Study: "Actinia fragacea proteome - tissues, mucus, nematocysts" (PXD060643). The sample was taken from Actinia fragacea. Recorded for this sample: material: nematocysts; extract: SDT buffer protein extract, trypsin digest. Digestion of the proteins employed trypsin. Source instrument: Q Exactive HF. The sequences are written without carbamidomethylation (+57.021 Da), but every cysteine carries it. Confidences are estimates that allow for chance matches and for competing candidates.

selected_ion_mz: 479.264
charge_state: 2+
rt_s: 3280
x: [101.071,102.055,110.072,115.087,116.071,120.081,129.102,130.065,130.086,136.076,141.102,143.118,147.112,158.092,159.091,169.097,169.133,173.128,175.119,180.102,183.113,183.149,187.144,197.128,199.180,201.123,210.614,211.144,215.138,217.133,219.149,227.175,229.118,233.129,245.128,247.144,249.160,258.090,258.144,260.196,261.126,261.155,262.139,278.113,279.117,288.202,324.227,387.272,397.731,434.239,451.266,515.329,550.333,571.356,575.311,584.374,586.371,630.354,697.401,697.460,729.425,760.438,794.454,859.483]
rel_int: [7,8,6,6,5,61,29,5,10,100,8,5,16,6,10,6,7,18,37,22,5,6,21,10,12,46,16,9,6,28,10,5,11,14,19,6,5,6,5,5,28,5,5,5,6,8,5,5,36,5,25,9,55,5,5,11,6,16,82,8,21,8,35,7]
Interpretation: YPFVYLR
Estimated confidence: 0.99
Monoisotopic mass: 956.5120 Da
Matched intensity: 54%
Cleavages seen: 6 of 6
Precursor neutral mass: 956.513 Da
Residues the ladder does not order: none
Assignments:
m/z 175.119: y1
m/z 288.202: y2
m/z 451.266: y3
m/z 550.333: y4
m/z 697.401: y5
m/z 794.454: y6
m/z 397.731: y6^2
m/z 261.126: b2
m/z 158.092: y1-NH3
m/z 434.239: y3-NH3
m/z 233.129: a2
m/z 217.133: internal PF-CO
m/z 219.149: internal FV-CO
m/z 245.128: internal PF
m/z 247.144: internal FV
m/z 120.081: imm(F)
m/z 136.076: imm(Y)